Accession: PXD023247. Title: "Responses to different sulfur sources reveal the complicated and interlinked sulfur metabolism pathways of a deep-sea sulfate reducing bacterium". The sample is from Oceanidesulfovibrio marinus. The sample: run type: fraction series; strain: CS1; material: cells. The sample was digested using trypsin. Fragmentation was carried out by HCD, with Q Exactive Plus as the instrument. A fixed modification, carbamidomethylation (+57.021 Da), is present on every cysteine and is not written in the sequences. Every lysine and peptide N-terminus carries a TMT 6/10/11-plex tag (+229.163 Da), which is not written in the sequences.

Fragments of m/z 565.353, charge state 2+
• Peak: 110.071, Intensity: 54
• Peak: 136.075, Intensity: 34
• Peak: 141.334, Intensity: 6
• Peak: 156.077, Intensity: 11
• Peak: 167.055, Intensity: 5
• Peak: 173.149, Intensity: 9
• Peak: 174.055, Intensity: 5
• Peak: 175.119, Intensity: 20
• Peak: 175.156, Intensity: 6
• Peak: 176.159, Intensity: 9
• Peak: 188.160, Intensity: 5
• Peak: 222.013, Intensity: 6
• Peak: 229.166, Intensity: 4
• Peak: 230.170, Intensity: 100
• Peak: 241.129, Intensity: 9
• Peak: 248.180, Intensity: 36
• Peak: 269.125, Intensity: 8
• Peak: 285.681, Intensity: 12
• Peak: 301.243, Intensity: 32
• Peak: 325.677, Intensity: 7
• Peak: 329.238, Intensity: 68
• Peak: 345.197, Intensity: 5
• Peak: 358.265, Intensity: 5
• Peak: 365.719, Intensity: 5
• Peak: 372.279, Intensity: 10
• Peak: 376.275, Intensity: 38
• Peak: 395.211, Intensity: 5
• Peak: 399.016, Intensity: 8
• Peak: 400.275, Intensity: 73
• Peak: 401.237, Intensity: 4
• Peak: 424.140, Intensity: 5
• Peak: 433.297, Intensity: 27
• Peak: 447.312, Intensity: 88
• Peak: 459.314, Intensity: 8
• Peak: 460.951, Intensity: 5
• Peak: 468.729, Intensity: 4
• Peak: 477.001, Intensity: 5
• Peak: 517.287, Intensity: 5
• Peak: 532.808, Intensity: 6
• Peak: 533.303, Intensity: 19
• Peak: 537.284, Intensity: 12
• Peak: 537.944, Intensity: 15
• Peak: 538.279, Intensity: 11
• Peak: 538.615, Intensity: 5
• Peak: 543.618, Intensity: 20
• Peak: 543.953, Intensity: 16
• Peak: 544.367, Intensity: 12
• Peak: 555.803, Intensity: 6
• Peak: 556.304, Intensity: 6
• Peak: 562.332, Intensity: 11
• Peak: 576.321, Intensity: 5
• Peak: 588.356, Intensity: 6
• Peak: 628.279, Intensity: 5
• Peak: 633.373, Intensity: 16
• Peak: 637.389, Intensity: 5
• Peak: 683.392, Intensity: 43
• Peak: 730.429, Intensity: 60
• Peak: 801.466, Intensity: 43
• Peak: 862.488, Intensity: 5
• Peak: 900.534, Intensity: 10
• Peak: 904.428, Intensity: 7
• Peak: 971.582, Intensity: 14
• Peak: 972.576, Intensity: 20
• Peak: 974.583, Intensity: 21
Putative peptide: VAPADAK, almost certain
PTMs: only the fixed ones
Backbone bonds with an ion: 5 of 6
Precursor neutral mass: 1128.691 Da
Order taken from the database: A4-D5
Ions assigned: cleaved tag at 230.170, a_1 at 301.243, b_1 at 329.238, y_1-H2O at 358.265, y_5++ at 365.719, a_2 at 372.279, y_1 at 376.275, b_2 at 400.275, y_6++ at 401.237, y_2 at 447.312, y_4 at 633.373, b_5 at 683.392, y_5 at 730.429, y_6 at 801.466